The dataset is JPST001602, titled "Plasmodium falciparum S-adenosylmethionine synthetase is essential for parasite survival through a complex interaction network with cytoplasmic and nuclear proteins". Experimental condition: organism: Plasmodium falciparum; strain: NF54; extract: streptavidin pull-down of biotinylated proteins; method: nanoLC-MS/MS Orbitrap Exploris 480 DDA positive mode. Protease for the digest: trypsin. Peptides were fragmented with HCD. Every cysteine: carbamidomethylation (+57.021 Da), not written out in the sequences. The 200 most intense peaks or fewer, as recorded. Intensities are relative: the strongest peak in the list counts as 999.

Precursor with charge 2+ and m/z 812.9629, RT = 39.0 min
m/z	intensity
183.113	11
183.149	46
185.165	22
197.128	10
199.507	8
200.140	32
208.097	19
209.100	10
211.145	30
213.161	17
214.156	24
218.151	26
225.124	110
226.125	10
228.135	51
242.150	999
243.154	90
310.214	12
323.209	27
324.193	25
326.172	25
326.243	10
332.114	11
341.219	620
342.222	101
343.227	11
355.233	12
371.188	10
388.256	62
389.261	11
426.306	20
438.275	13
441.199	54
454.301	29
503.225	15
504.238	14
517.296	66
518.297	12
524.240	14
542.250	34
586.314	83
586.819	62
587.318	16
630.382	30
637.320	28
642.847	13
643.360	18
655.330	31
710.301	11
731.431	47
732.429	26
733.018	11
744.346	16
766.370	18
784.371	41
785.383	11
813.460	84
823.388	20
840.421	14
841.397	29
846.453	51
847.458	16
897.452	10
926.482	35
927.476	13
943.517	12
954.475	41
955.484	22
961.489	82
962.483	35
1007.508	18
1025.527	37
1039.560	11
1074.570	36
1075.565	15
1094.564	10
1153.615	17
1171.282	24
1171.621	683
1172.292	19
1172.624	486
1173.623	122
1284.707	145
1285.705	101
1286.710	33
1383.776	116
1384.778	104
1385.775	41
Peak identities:
218.151  y2
388.256  y4
517.296  y5
630.382  y6
731.431  y7
846.453  y8
961.489  y9
1074.570  y10
1171.621  y11
586.314  y11++
1284.707  y12
1383.776  y13
242.150  b2
341.219  b3
454.301  b4
200.140  y2-H2O
1153.615  y11-H2O
225.124  b2-NH3
323.209  b3-H2O
324.193  b3-NH3
214.156  a2
426.306  a4
183.149  internal LP-CO
185.165  internal VL-CO
211.145  internal LP
213.161  internal VL
228.135  internal QV
310.214  internal VLP
326.172  internal PID
438.275  internal QVLP
441.199  internal PIDD
542.250  internal PIDDT
655.330  internal PIDDTI
226.125  b2-NH3 M+1
243.154  b2 M+1
342.222  b3 M+1
343.227  b3 M+2
389.261  y4 M+1
518.297  y5 M+1
586.819  y11++ M+1
587.318  y11++ M+2
732.429  y7 M+1
847.458  y8 M+1
1075.565  y10 M+1
1172.624  y11 M+1
1173.623  y11 M+2
1285.705  y12 M+1
1286.710  y12 M+2
1384.778  y13 M+1
1385.775  y13 M+2
Rank 1: IQVLPIDDTIEGLAK
Estimated probability: 0.99
Modified residues: none | Molecular formula: C73H125N17O24 | Calculated monoisotopic mass: 1623.9083 Da | Precursor error: +1.8 ppm | Share of listed intensity explained: 87% | Bond coverage: 11 of 14 | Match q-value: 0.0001 | Observed mass: 1623.911 Da | Residues whose order the peaks leave open: I1-Q2, G12-L13, A14-K15